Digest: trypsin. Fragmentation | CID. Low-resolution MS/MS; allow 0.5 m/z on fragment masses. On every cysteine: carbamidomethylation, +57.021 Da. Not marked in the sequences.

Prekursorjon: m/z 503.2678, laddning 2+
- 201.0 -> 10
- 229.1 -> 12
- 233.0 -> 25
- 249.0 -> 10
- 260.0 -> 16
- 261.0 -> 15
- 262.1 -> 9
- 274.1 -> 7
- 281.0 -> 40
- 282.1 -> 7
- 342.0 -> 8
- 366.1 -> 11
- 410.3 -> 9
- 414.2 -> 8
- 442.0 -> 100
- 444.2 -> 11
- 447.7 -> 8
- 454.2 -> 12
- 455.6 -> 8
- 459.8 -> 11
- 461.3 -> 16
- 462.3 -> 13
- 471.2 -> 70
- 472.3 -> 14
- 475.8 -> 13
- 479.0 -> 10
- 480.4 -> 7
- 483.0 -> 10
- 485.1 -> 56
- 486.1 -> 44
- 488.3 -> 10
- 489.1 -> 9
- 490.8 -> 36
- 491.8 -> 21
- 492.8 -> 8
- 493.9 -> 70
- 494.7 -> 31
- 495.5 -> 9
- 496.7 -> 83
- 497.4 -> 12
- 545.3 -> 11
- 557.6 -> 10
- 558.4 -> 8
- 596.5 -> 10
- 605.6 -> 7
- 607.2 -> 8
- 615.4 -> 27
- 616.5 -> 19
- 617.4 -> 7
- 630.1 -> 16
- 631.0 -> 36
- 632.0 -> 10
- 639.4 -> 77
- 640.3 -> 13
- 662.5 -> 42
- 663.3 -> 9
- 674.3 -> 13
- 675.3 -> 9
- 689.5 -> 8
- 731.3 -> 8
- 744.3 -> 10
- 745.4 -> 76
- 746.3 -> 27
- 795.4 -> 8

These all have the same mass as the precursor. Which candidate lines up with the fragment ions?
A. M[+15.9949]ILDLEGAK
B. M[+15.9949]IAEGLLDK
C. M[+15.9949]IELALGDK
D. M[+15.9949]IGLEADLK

B, which is M[+15.9949]IAEGLLDK. The counts of b and y ions that match are 5 for A, 9 for B, 5 for C and 5 for D.

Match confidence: 0.99
Annotated peaks: 233.0 is a2, 461.3 is b4, 488.3 is y4, 493.9 is prec-H2O^2, 545.3 is y5, 674.3 is y6, 744.3 is b7, 745.4 is y7, 746.3 is y7 13C